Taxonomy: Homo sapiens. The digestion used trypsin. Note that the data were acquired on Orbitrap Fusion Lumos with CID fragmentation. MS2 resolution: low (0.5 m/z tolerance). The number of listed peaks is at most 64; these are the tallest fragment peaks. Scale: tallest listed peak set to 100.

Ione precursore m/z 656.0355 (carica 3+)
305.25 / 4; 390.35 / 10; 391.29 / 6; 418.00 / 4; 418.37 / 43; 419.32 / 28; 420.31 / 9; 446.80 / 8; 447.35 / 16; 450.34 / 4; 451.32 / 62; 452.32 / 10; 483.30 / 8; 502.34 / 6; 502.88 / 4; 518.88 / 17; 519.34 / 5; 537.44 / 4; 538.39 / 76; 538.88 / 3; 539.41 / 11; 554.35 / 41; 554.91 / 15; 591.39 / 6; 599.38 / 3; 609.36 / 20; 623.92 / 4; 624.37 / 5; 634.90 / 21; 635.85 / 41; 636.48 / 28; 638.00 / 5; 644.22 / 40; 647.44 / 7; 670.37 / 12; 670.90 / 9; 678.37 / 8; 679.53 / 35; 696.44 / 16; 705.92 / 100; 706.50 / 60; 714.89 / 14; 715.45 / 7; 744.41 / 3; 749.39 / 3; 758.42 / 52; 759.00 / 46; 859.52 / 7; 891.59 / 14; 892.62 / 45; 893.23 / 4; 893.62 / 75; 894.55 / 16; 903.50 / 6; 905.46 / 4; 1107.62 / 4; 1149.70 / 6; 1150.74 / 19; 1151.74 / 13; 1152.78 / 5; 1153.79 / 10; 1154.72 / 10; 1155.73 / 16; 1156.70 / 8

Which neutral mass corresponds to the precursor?
It comes to 1965.085 Da, via (m/z − 1.00728) × 3.

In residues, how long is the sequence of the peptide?
A total of 13 residues.

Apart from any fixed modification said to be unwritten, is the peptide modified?
Yes. Reportable: a TMTpro tag on the N-terminus and a TMTpro tag on K13.

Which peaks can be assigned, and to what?
| m/z | ion |
|---|---|
| 451.32 | y1 |
| 538.39 | y2 |
| 609.36 | y3 |
| 305.25 | y3++ |
| 696.44 | y4 |
| 859.52 | y5 |
| 483.30 | b6++ |
| 518.88 | b7++ |
| 1107.62 | b8 |
| 554.35 | b8++ |
| 635.85 | b9++ |
| 679.53 | b10++ |
| 714.89 | b11++ |
| 758.42 | b12++ |
| 591.39 | y3-H2O |
| 678.37 | y4-H2O |
| 670.37 | b10-H2O++ |
| 705.92 | b11-H2O++ |
| 749.39 | b12-H2O++ |
| 447.35 | a2 |
| 452.32 | y1 M+1 |

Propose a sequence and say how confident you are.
{"[+304.2071]-VAYPMVAAYSASK[+304.2071]": "99%"}

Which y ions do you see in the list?
y1, y2, y3, y4 and y5.

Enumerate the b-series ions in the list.
b6, b7, b8, b9, b10, b11 and b12.